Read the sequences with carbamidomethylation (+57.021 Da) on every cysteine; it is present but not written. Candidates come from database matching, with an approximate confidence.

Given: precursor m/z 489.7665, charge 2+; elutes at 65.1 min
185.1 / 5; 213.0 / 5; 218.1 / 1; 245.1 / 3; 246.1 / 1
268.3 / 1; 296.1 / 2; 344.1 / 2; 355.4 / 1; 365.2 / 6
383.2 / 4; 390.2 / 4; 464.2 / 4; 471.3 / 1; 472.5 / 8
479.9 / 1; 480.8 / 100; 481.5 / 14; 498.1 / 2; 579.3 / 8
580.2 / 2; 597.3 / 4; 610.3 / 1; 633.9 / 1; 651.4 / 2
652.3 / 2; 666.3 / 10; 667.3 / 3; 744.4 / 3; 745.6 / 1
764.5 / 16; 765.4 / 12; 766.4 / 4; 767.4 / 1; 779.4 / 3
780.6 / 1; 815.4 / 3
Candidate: QALSDVFAK
How sure: confident, 99%
Also possible: nothing close
Modifications: none; Molecular formula: C44H71N11O14; Monoisotopic mass: 977.5182 Da; Precursor mass error: +0.3 ppm; Matched intensity: 71%; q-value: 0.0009; Protein match: ATP synthase subunit delta (atpH, A0A7W0BZU4); Residues: 123-131; Taxon: Thermaerobacillus caldiproteolyticus; Residues the ladder does not order: Q1-A2, A8-K9
Fragment matches: 218.1 (y2), 296.1 (b3-17), 365.2 (y3), 383.2 (b4-17), 390.2 (y7^2), 464.2 (y4), 480.8 (parent-18^2), 481.5 (parent-17^2), 579.3 (y5), 580.2 (y5 M+1), 597.3 (b6-17), 666.3 (y6), 667.3 (y6 M+1), 744.4 (b7-17), 745.6 (b7-17 M+1), 779.4 (y7), 815.4 (b8-17)

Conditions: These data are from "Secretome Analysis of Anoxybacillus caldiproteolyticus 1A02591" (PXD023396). Species of origin: Thermaerobacillus caldiproteolyticus. Experimental condition: strain: 1A02591; material: culture supernatant (secretome); medium: casein medium (0.3% casein, 0.2% yeast extract, artificial seawater, pH 7.5); time: 12 h growth at 55°C; extract: TCA/acetone precipitated proteins, trypsin digest; genome: JAEILW000000000. The proteins were cleaved with trypsin. Mass spectrometer LTQ Orbitrap Elite, fragmentation CID. Expect fragment mass errors of up to 0.5 m/z.